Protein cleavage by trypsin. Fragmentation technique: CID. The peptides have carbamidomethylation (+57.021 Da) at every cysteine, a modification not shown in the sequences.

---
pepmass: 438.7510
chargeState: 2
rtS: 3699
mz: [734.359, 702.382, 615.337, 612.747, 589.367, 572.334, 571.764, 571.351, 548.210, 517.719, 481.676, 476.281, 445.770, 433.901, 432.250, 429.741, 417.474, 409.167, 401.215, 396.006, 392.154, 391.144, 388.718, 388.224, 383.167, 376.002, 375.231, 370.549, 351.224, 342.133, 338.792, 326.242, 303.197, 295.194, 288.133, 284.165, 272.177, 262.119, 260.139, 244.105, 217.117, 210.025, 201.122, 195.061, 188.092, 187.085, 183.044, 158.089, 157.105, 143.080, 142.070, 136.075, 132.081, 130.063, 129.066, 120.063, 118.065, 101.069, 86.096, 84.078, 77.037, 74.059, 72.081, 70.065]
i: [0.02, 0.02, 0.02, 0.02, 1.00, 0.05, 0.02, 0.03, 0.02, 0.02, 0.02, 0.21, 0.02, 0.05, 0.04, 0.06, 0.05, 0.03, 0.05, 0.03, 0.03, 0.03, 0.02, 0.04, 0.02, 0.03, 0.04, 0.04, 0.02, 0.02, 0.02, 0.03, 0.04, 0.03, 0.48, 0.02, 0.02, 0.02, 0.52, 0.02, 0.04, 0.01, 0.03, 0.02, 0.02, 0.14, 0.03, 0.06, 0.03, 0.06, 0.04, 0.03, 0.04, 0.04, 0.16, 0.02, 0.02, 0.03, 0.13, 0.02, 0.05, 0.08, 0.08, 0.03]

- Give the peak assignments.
  - y3+ +SLR, 375.231
- y4+ +T, 476.281
- y5+ +L, 589.367
- y6++ +W, 388.224
- b2+ +TW, 288.133
- b3+ +L, 401.215
- b6+ +TSL, 702.382
- y5-H2O+, 571.351
- y5-NH3+, 572.334
- a2+, 260.139
- prec-H2O++, 429.741
- SL internal, 201.122
- Imm-T, 74.059
- Imm-L/I, 86.096

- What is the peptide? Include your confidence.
  #1 TWLTSLR: very strong, 99%

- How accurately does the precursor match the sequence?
  Using the theoretical m/z of 438.7505, one obtains an error of +1.1 ppm.

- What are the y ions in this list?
  y3, y4, y5 and y6.

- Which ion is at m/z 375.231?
  At m/z 375.231: y3+, corresponding to the last 3 residues (SLR), charge 1+.

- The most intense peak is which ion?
  m/z: 589.367 | Ion: y5+ | Description: the last 5 residues (LTSLR), charge 1+